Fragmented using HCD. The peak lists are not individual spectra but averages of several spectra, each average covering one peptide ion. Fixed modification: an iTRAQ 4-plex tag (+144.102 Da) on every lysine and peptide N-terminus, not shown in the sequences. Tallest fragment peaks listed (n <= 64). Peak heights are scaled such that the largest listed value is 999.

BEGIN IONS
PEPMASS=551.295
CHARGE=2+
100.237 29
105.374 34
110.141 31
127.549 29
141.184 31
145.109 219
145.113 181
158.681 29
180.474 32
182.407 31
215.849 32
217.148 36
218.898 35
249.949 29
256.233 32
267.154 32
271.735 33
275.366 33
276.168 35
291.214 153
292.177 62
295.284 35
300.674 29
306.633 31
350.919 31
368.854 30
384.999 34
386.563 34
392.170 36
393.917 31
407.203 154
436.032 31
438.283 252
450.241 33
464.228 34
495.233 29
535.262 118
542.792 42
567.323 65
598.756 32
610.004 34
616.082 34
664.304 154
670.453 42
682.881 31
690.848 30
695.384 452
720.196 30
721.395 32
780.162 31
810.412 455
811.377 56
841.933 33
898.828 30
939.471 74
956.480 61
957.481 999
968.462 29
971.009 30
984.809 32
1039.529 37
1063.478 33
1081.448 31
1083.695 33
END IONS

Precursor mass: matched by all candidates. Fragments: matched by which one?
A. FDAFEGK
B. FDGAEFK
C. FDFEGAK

Best fit: B

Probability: 0.99
Annotation: 810.412 = y6 | 695.384 = y5 | 438.283 = y2 | 145.109 = whole tag | 664.304 = b5 | 407.203 = b2 | 291.214 = y1 | 535.262 = b4 | 567.323 = y3 | 292.177 = b1 | 811.377 = b6 | 464.228 = b3